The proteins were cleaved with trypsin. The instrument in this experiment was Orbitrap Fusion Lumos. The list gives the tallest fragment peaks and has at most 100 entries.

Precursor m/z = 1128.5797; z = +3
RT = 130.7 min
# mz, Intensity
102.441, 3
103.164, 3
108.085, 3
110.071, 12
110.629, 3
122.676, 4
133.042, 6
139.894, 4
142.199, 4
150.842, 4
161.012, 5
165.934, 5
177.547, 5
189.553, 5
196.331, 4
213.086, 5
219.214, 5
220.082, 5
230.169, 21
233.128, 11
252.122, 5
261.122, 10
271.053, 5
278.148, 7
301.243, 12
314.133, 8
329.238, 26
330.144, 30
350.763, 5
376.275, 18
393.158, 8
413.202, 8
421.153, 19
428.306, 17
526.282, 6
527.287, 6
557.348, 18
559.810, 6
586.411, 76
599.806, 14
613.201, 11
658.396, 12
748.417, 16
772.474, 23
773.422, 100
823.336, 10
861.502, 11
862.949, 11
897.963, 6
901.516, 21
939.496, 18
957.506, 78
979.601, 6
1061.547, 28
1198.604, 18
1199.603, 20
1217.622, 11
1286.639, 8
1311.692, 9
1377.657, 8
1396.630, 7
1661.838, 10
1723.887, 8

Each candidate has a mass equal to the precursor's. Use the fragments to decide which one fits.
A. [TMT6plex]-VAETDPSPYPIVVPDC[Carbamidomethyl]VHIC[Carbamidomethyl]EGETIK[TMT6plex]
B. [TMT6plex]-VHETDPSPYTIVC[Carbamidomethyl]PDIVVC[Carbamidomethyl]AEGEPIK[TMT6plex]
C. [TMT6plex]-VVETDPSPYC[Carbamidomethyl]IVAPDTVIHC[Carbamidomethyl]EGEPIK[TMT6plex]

It's C: [TMT6plex]-VVETDPSPYC[Carbamidomethyl]IVAPDTVIHC[Carbamidomethyl]EGEPIK[TMT6plex]. Matched b and y ions stand at 3 for A, 5 for B and 18 for C.

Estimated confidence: 99%
Identified fragments:
773.422: b5
957.506: b7
586.411: y3
1061.547: y7
329.238: b1
772.474: y5
230.169: tag ion
901.516: y6
1199.603: b9-H2O
421.153: PYC[Carbamidomethyl] internal
939.496: b7-H2O
1198.604: y8
376.275: y1
557.348: b3
428.306: b2
599.806: y8^2+
110.071: immonium H
301.243: a1
658.396: b4
233.128: PY-CO internal
1217.622: b9
261.122: PY internal
1311.692: y9
1723.887: y13
1377.657: b10
314.133: TDP internal
413.202: PDTV internal
897.963: y14^2+
133.042: immonium C(cam)
213.086: DP internal